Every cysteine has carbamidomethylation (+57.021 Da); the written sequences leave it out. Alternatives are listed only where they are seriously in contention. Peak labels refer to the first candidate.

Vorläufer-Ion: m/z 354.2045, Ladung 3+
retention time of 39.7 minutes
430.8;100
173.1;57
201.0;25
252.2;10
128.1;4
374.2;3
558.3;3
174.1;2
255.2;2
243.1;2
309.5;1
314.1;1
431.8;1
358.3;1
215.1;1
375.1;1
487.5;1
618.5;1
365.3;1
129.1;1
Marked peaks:
y4++: 252.2
y6++ +ED: 374.2
y7++ +L: 430.8
b2 +SI: 201.0
b5 +LED: 558.3
a2: 173.1
Best hit: SILEDLRSK
P(correct): 99%
Molecular formula: C45H81N13O16
Calculated monoisotopic mass: 1059.5924 Da
Mass error: -0.7 ppm
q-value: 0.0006
Neutral mass: 1059.592 Da
Order not fixed by the main ion series: S1-I2, E4-D5, L6-K9

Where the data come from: The origin of the sample is Ovis aries. The study examines how chronic oral bisphenol S exposure (0 or 50 µg/kg/day) affects the granulosa cell proteome of ewes on restricted or well-fed diets, in a 2x2 design with 4 pooled biological replicates per group. Sample conditions: strain: Ile-de-France; material: granulosa cells from preovulatory follicles; fraction: gel band 1. Cleaved with trypsin. Instrument = LTQ Orbitrap Velos. Fragment masses are of low resolution, good to about 0.5 m/z.